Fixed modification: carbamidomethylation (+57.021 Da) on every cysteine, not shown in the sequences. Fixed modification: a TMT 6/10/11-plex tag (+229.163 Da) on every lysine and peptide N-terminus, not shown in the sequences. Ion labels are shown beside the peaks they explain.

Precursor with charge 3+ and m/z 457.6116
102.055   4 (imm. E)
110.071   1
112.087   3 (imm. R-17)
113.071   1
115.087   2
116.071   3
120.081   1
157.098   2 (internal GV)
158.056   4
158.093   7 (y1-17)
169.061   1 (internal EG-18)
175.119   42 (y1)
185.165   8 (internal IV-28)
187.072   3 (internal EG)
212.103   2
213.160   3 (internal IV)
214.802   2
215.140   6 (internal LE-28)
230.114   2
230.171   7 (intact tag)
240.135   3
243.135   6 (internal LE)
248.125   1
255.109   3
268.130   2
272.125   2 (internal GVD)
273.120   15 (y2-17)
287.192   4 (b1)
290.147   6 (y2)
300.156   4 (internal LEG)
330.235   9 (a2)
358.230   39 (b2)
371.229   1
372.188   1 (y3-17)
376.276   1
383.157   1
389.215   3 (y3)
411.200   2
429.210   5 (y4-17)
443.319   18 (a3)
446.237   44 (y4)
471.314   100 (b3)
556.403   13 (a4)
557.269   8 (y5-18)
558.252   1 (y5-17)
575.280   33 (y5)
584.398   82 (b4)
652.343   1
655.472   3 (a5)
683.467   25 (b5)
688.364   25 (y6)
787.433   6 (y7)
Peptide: GALIVLEGVDR
Match confidence: almost certain, 99%
PTMs: only the fixed ones
Precursor error: -0.2 ppm
Matched intensity: 94%
Protein: Thymidylate kinase (DTYMK, P23919)
Location: 6-16
Organism: Homo sapiens
Precursor neutral mass: 1369.813 Da

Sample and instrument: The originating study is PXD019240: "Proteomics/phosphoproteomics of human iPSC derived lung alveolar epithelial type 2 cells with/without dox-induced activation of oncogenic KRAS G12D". The material is from Homo sapiens. Experimental condition: strain: iPSC line with NKX2-1 GFP and SFTPC tdTomato reporters; material: iPSC-derived alveolar epithelial type 2 cells; genotype: doxycycline-inducible KRAS G12D in AAVS1; extract: whole proteome; tmt mix: doxycycline vs vehicle. The proteins had been digested by trypsin. Mass spectrometer: Q Exactive HF-X. Fragments with a clear isotope pattern were recalculated as singly charged ions.